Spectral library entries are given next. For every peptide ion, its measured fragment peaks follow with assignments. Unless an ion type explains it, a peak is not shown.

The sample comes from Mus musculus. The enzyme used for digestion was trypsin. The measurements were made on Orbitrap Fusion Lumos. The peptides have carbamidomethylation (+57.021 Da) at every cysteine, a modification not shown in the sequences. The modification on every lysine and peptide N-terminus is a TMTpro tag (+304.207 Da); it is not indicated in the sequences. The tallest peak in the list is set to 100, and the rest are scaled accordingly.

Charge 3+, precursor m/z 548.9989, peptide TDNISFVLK
BEGIN PEAKS
120.080 74 immonium F
207.112 6 internal SF-CO
235.107 4 internal SF
305.214 24 intact tag
406.261 9 b1
451.319 100 y1
521.288 28 b2
564.403 74 y2
607.336 3 a3
635.330 83 b3
663.471 16 y3
720.419 9 a4
748.414 16 b4
810.538 7 y4
817.435 59 b5-H2O
835.446 34 b5
897.571 4 y5
954.519 6 a6
964.502 9 b6-H2O
982.513 13 b6
END PEAKS
ID confidence: 99%